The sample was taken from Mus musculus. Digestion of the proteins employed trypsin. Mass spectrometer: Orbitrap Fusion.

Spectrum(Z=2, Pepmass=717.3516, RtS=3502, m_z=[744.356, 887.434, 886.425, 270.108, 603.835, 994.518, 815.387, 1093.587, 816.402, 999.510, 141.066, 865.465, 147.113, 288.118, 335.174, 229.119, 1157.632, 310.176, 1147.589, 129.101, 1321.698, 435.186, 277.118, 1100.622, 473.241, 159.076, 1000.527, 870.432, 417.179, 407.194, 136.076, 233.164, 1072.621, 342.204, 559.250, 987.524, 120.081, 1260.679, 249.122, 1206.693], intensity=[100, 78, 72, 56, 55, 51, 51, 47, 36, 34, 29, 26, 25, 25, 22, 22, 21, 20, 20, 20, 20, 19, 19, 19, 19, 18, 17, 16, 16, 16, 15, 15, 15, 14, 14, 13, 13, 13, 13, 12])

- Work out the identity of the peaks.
  - 120.081: immonium F
- 129.101: y1-H2O
- 136.076: immonium Y
- 141.066: b2-H2O
- 147.113: y1
- 159.076: b2
- 249.122: int(EF-CO)
- 270.108: b3-H2O
- 277.118: int(EF)
- 288.118: b3
- 310.176: y2
- 407.194: a4
- 417.179: b4-H2O
- 435.186: b4
- 473.241: y3
- 744.356: y6
- 815.387: y7
- 886.425: y8
- 887.434: y8 iso1
- 999.510: y9

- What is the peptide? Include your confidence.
  #1 GTEFLAAPSSYYK 0.99

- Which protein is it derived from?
  4-hydroxyphenylpyruvate dioxygenase (Hpd, P49429), residues 285 to 297.

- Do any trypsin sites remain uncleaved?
  No missed sites.

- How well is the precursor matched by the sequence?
  Theory gives m/z 717.3510; the error is then +0.8 ppm.